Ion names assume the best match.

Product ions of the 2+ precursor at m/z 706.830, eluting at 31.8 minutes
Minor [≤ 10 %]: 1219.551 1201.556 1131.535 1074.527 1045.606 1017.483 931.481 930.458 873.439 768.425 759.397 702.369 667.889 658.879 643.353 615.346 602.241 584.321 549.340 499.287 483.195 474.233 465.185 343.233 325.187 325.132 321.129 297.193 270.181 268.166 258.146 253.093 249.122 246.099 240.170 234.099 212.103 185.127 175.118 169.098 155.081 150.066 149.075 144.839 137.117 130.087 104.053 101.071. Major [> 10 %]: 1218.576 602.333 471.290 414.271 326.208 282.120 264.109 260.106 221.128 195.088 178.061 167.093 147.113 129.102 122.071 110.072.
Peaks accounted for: b2 195.088; a2 167.093; immonium H 110.072; y1-H2O 129.102; b3 282.120; y4 414.271; y16 1218.576; b3-H2O 264.109; y5 471.290; y1 147.113; y15 1131.535; y12 930.458; int(GPG) 212.103; y1-NH3 130.087; y7 615.346; y11 873.439; y8 702.369; y13 1017.483; b6 483.195; y16-NH3 1201.556; int(GPGI) 325.187; int(GP) 155.081; b6-H2O 465.185; y9 759.397; b4-H2O 321.129; int(PGI) 268.166; y14 1074.527
Candidate sequences:
1. GHSGGSGGGGSGSGPGIK (99%)
Modifications: none; Elemental formula: C55H89N21O23; Calculated mass: 1411.6440 Da; Source protein: Fibronectin type III domain-containing protein 3B (FNDC3B, Q53EP0); Protein positions: 228-245; Residues whose order the peaks leave open: G1-H2, G12-S13, P15-I17

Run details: In terms of species, the sample is from Homo sapiens. The sample: material: eutopic endometrial stromal cells; clinical group: control (no endometriosis); method: SILAC spike-in standard, Q Exactive LC-MS/MS. The proteins had been digested by trypsin. Tandem mass spectra were obtained by HCD.